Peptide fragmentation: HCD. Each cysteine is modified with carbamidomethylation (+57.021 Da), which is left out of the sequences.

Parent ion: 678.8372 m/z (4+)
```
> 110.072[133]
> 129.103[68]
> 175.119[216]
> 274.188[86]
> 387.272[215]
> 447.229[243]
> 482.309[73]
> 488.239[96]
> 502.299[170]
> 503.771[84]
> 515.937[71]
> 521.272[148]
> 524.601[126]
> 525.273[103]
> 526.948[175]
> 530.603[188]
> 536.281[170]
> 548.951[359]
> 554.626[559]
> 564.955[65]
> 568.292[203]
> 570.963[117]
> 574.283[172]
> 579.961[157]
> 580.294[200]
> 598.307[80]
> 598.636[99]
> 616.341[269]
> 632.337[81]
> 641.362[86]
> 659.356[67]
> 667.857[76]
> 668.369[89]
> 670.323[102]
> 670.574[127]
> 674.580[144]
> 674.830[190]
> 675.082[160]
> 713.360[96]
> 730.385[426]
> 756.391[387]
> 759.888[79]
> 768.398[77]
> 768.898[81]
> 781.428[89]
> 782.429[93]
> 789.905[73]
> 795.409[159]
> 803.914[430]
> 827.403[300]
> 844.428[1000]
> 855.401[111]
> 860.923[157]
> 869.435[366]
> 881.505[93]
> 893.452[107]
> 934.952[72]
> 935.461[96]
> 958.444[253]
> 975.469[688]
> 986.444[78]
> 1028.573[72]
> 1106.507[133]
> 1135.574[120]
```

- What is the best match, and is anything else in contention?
  [+42.0106]-HFTQQGPRLRASNAMMNNNDLVR, 99%

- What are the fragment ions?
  [(110.072, "H immonium"), (175.119, "y1"), (274.188, "y2"), (387.272, "y3"), (488.239, "y8++"), (502.299, "y4"), (536.281, "b14+++"), (579.961, "b15+++"), (580.294, "b15+++ 13C"), (616.341, "y5"), (632.337, "b10++"), (667.857, "b11++"), (674.580, "precursor-NH3++++"), (674.830, "precursor-NH3++++ 13C"), (675.082, "precursor-NH3++++ 13C2"), (713.360, "y6-NH3"), (730.385, "y6"), (759.888, "b13-NH3++"), (768.398, "b13++"), (768.898, "b13++ 13C"), (795.409, "b14-NH3++"), (803.914, "b14++"), (827.403, "y7-NH3"), (844.428, "y7"), (860.923, "b15-NH3++"), (869.435, "b15++"), (934.952, "b16++"), (935.461, "b16++ 13C"), (958.444, "y8-NH3"), (975.469, "y8"), (1106.507, "y9")]